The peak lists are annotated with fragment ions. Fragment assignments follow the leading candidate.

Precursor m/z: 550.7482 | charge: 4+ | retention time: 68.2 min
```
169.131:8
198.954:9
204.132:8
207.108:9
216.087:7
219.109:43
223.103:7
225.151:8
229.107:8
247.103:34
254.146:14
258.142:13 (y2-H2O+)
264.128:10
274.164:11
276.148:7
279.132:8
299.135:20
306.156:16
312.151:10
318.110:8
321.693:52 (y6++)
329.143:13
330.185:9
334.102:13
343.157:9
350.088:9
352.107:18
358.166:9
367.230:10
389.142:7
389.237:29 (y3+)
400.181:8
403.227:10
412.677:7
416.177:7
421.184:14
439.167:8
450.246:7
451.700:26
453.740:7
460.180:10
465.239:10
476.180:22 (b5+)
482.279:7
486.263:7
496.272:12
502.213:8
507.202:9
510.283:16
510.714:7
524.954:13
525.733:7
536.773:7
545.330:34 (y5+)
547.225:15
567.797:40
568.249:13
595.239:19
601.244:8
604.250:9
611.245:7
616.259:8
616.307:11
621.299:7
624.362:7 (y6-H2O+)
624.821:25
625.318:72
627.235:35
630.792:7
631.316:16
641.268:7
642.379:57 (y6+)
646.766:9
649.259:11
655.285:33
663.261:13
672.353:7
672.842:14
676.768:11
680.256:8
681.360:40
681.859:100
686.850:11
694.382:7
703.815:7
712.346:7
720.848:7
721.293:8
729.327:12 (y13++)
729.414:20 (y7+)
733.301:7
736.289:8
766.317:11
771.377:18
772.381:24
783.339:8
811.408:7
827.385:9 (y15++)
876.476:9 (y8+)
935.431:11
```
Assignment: AAAM[Oxidation]DAPVDLEDAFSPGVLEK with a calcium ion in place of two protons (+37.947 Da); the site is not settled [low]

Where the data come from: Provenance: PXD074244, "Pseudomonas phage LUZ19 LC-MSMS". The specimen is from Pseudomonas phage LUZ19. Protease for the digest: trypsin. Measurements were performed with impact II as the instrument.